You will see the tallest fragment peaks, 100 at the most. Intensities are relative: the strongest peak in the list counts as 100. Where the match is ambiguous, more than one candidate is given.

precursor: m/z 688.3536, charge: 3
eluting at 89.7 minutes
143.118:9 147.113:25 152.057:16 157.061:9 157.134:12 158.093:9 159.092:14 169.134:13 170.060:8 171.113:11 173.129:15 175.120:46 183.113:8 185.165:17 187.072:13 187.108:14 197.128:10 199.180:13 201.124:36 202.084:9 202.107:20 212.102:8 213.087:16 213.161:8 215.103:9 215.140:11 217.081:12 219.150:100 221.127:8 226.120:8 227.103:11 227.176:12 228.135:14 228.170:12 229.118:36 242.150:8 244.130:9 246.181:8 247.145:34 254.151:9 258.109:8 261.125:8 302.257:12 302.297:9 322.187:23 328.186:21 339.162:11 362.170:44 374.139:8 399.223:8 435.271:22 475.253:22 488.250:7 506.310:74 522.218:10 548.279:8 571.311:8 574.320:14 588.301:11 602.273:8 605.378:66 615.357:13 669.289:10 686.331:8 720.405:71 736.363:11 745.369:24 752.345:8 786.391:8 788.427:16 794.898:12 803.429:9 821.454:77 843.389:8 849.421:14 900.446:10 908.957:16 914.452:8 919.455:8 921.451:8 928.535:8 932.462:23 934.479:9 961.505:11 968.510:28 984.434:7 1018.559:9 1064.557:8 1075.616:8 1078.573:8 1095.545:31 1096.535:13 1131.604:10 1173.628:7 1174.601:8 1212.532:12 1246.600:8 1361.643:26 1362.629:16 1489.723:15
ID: FVDLVKDDYFTDVALFR (prob. 99%)
PTMs: none; Monoisotopic mass: 2062.0411 Da; Mass error: -1.1 ppm; Share of listed intensity explained: 64%; Backbone bonds with an ion: 15 of 16; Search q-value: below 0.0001; Protein's organism: Ectocarpus siliculosus
Interpreted peaks: int. VA-28 at 143.118, y1-17 at 158.093, int. VA at 171.113, y1 at 175.120, int. LV-28 at 185.165, int. VD-28 at 187.108, int. DL-28 at 201.124, int. LV at 213.161, int. VD at 215.103, int. TD at 217.081, a2 at 219.150, int. VK at 228.170, int. DL at 229.118, int. KD at 244.130, b2 at 247.145, y2 at 322.187, int. VDL at 328.186, b3 at 362.170, int. DVAL at 399.223, y3 at 435.271, b4 at 475.253, y4 at 506.310, int. KDDY at 522.218, b9^2+ at 548.279, b5 at 574.320, y5 at 605.378, y6 at 720.405, y12-18^2+ at 736.363, y12^2+ at 745.369, y13-17^2+ at 786.391, y13^2+ at 794.898, y7-18 at 803.429, y7 at 821.454, y15-17^2+ at 900.446, y15^2+ at 908.957, b8-18 at 914.452, b8 at 932.462, y8 at 968.510, b9 at 1095.545, y9 at 1131.604, y10 at 1246.600, y11 at 1361.643, y12 at 1489.723

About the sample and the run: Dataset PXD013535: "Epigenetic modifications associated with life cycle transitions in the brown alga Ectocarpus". The analysed material came from Ectocarpus siliculosus. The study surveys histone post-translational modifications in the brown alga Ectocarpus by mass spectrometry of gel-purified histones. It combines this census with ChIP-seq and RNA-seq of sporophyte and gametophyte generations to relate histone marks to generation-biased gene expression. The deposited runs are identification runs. The sample: strain: Ec32; material: histones from isolated nuclei; extract: acid-extracted histones, SDS-PAGE gel band, protease digest. Peptides were produced with trypsin as the protease. The spectra come from Q Exactive HF-X, and fragmentation was by HCD.